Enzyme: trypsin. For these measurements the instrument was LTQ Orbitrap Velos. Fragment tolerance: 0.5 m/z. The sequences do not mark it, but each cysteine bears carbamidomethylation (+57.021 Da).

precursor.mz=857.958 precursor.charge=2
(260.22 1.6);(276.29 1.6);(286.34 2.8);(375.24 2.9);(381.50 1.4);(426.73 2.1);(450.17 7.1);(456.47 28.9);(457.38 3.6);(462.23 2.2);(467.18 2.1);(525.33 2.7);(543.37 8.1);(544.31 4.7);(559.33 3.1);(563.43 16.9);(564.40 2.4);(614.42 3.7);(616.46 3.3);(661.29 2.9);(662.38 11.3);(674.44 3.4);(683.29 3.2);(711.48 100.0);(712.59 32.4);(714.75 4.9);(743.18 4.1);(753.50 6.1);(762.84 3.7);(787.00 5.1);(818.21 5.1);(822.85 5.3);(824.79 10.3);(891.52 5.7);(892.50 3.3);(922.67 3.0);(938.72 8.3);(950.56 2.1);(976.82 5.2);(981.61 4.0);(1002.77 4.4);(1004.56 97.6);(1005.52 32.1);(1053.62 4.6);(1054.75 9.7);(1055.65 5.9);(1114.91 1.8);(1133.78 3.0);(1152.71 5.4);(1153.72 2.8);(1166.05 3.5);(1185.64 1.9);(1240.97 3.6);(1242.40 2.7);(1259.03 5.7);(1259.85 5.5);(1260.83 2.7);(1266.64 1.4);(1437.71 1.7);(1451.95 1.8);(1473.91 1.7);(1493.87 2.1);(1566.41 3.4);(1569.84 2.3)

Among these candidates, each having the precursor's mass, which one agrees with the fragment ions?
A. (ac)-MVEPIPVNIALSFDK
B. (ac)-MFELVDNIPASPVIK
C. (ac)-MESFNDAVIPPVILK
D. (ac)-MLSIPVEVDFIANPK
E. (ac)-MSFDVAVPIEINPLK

B, namely (ac)-MFELVDNIPASPVIK. Matched b and y ion counts: 1 for A, 15 for B, 1 for C, 3 for D and 3 for E.

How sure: very high, 99%
Peak labels: 260.22 is y2, 450.17 is b3, 456.47 is y4, 457.38 is y4 M+1, 525.33 is y5-H2O, 543.37 is y5, 563.43 is b4, 564.40 is b4 M+1, 614.42 is y6, 662.38 is b5, 711.48 is y7, 712.59 is y7 M+1, 824.79 is y8, 891.52 is b7, 892.50 is b7 M+1, 938.72 is y9, 1004.56 is b8, 1005.52 is b8 M+1, 1053.62 is y10, 1152.71 is y11, 1153.72 is y11 M+1, 1437.71 is b13-H2O